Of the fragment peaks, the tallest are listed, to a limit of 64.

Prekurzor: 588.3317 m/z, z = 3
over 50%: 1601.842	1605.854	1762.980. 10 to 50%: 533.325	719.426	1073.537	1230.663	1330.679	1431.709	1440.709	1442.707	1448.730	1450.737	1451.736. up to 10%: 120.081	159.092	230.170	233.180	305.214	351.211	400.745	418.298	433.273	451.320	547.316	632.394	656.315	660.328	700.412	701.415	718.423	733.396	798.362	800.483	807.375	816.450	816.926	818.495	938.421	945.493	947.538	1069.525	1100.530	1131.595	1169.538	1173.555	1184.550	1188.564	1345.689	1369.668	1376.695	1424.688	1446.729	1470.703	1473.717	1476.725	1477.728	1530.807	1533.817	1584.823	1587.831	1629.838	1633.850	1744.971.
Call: no peptide assigned
Neutral mass: 1761.973 Da

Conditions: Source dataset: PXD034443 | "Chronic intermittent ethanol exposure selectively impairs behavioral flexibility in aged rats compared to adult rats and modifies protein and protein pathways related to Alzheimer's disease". The sample under study is from Rattus norvegicus. Recorded for this sample: material: hippocampus; time: aged (70 weeks old at start); tmt mix: ethanol gavage and water gavage rats; fraction: 1. The digesting enzyme was trypsin. Tandem mass spectra were obtained on Q Exactive HF.